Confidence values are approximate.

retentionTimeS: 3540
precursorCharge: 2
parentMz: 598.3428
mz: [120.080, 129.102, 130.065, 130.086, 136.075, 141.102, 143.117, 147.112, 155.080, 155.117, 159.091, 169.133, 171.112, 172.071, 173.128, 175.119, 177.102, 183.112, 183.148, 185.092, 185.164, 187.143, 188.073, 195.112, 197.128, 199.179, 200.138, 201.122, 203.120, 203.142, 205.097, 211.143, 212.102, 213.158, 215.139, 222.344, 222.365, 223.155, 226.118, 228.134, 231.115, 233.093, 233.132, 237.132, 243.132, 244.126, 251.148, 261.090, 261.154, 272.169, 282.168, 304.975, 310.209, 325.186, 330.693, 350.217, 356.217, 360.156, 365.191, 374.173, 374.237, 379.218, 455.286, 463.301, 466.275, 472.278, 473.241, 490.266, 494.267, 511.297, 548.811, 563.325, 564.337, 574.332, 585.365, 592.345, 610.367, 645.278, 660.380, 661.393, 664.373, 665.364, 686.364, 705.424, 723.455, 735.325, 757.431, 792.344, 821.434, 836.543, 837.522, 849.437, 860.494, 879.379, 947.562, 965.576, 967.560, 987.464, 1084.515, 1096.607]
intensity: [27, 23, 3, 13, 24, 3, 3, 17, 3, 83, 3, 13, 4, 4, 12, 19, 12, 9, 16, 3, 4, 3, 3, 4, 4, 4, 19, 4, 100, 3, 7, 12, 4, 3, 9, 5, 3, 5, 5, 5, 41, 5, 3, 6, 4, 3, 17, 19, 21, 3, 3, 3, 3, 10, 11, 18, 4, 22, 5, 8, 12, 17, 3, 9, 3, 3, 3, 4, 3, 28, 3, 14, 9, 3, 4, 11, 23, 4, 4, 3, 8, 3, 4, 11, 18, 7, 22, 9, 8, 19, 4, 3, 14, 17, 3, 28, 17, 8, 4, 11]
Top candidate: VMELLVHLNK - 0.99
Chemical formula: C54H94N14O14S
Precursor error: -7.0 ppm
Intensity explained: 40%
Backbone bonds with an ion: 9 of 9
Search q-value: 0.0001
Protein: Proteasome adapter and scaffold protein ECM29 (Ecpas, Q6PDI5)
Position in protein: 52-61
Taxon: Mus musculus
Precursor neutral mass: 1194.671 Da
Stretches of unproven order: none
Matched peaks: 147.112: y1+, 261.154: y2+, 374.237: y3+, 511.297: y4+, 610.367: y5+, 723.455: y6+, 836.543: y7+, 965.576: y8+, 1096.607: y9+, 548.811: y9++, 231.115: b2+, 360.156: b3+, 473.241: b4+, 129.102: y1-H2O+, 130.086: y1-NH3+, 244.126: y2-NH3+, 494.267: y4-NH3+, 947.562: y8-H2O+, 203.120: a2+, 350.217: int(LVH), 356.217: int(ELL), 365.191: int(HLN), 374.173: int(MEL), 455.286: int(ELLV), 463.301: int(LLVH)

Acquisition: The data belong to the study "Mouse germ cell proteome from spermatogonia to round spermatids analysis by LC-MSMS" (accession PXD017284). Material from Mus musculus was analysed. Sample conditions: material: male germ cells; fraction: fraction 5. Proteolysis was carried out with trypsin. Spectra from Q Exactive HF, fragmentation method HCD.